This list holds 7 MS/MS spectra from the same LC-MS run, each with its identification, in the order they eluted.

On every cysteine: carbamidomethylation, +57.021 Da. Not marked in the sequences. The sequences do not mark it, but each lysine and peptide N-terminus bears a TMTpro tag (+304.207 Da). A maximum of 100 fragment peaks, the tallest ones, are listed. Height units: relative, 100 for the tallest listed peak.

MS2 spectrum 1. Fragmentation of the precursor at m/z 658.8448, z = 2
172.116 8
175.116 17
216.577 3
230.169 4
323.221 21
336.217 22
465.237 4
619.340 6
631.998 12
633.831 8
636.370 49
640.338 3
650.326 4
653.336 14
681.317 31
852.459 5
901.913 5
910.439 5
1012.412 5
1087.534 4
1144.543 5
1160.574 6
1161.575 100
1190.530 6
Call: CSEPPPVAR
Confidence: 90%
Other contenders: none in contention
Matched intensity: 33% | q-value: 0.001 | Organism: Homo sapiens
Peaks accounted for:
mz,ion
175.116,y1
465.237,b1
619.340,y6-NH3
636.370,y6
650.326,precursor-NH3^2
681.317,b3
852.459,y8

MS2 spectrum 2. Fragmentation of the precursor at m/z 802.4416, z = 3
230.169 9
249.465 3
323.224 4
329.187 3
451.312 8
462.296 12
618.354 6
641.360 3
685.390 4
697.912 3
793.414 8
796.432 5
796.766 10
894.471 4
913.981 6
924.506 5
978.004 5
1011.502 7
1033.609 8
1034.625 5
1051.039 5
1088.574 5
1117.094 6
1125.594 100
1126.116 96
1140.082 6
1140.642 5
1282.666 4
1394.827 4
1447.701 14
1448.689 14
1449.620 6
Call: GQGAPAREPIISSEEQK
Confidence: 90%
Other contenders: none in contention
Matched intensity: 18% | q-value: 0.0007
Peaks accounted for:
mz,ion
451.312,y1
462.296,a2
618.354,b4
641.360,b10^2
697.912,b11^2
796.432,precursor-H2O^3
796.766,precursor-NH3^3
913.981,b15^2
924.506,y5
978.004,b16^2
1394.827,b11

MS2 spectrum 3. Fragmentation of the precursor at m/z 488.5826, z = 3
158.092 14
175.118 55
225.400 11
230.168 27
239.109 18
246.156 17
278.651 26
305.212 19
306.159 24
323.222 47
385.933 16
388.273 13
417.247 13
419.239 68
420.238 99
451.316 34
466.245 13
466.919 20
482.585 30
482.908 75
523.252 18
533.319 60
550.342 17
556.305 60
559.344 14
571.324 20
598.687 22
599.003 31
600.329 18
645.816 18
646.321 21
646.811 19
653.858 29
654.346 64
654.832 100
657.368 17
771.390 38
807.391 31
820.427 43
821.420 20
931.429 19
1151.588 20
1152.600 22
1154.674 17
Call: DLCNTHLMR
Confidence: 99%
Other contenders: none in contention
Matched intensity: 46% | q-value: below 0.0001 | Organism: Homo sapiens
Peaks accounted for:
mz,ion
158.092,y1-NH3
175.118,y1
278.651,y4^2
305.212,intact tag
306.159,y2
419.239,y3
420.238,b1
482.585,precursor-H2O^3
482.908,precursor-NH3^3
523.252,b6^2
533.319,b2
556.305,y4
771.390,y6
807.391,b4
931.429,y7

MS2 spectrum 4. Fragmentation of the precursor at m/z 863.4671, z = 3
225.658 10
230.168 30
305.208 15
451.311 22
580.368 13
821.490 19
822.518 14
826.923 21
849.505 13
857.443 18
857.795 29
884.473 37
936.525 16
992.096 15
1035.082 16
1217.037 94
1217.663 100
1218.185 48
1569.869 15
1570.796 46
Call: NTPCSENKLDIQEK
Confidence: 90%
Other contenders: none in contention
Matched intensity: 26% | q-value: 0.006 | Organism: Homo sapiens
Peaks accounted for:
mz,ion
451.311,y1
580.368,y2
821.490,y4
857.795,precursor-NH3^3
884.473,b10^2
936.525,y5
1035.082,y12^2

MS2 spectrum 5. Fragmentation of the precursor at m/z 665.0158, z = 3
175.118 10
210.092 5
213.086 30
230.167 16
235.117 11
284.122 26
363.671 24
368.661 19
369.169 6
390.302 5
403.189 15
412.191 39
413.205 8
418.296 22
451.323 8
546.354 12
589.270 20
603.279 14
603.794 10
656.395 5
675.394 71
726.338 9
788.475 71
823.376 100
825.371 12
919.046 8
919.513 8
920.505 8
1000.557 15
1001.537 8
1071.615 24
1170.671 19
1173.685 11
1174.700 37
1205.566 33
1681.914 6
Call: LQELPDAVPHGEMPR
Confidence: 99%
Other contenders: none in contention
Matched intensity: 77% | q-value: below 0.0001
Peaks accounted for:
mz,ion
175.118,y1
213.086,internal PD
235.117,internal PH
284.122,internal PDA
363.671,y6^2
390.302,a1
403.189,y7-H2O^2
412.191,y7^2
418.296,b1
546.354,b2
589.270,y5
603.279,y11^2
675.394,b3
726.338,y6
788.475,b4
823.376,y7
1000.557,b6
1071.615,b7
1170.671,b8
1205.566,y11

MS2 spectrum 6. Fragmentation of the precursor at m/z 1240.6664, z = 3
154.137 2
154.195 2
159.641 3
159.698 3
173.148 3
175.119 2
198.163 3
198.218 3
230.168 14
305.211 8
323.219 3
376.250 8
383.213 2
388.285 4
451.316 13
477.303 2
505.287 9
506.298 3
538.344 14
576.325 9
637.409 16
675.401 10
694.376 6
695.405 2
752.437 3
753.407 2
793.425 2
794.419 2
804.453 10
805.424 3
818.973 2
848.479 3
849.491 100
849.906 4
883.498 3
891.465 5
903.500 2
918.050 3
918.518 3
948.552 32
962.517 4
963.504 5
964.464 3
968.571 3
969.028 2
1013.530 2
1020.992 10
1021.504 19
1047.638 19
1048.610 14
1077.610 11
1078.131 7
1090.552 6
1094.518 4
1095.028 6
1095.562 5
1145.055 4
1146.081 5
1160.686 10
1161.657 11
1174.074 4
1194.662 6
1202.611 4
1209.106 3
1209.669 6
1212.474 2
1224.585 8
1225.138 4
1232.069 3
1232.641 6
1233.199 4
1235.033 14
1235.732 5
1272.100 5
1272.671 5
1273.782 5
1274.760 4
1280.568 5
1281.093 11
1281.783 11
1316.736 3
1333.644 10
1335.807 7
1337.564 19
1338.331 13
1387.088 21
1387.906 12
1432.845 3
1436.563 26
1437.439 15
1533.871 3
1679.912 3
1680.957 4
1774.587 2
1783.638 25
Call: AEAVESAQAGDKCDFTGTLIVVPDVSK
Confidence: 99%
Other contenders: none in contention
Matched intensity: 44% | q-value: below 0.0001
Peaks accounted for:
mz,ion
305.211,intact tag
376.250,b1
451.316,y1
477.303,a2
505.287,b2
538.344,y2
576.325,b3
637.409,y3
675.401,b4
752.437,y4
804.453,b5
849.491,y5
883.498,b12^2
891.465,b6
948.552,y6
962.517,b7
963.504,b13^2
969.028,y15-H2O^2
1020.992,b14^2
1047.638,y7
1090.552,b8
1094.518,b15^2
1095.028,b15^2+i
1145.055,b16^2
1160.686,y8
1272.100,b19-NH3^2
1273.782,y9
1333.644,b11

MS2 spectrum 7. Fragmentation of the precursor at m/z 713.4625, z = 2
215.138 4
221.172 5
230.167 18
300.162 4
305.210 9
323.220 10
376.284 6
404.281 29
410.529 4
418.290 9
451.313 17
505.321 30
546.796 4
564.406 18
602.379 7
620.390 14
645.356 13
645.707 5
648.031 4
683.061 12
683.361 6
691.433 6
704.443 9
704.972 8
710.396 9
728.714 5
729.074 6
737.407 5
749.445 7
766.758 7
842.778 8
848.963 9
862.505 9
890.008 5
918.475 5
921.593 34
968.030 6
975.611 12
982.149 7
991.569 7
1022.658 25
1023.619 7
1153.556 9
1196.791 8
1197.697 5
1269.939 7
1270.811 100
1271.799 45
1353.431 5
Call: VTPFILK
Confidence: 99%
Other contenders: none in contention
Matched intensity: 32% | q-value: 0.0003 | Organism: Homo sapiens
Peaks accounted for:
mz,ion
305.210,intact tag
376.284,a1
404.281,b1
451.313,y1
505.321,b2
564.406,y2
602.379,b3
749.445,b4
921.593,y5
975.611,b6
1022.658,y6

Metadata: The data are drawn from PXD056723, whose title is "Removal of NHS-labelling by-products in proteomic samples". Organisms in this study: Homo sapiens and Bos taurus. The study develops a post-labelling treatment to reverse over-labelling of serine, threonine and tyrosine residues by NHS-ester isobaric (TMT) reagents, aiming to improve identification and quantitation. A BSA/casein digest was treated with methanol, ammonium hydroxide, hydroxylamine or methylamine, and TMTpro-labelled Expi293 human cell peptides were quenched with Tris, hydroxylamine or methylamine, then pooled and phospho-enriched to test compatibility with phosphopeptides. Recorded for this sample: strain: Expi293; material: cell line tryptic peptides; treatment: Tris quench. Digestion enzyme: trypsin. Acquired on Orbitrap Ascend with HCD.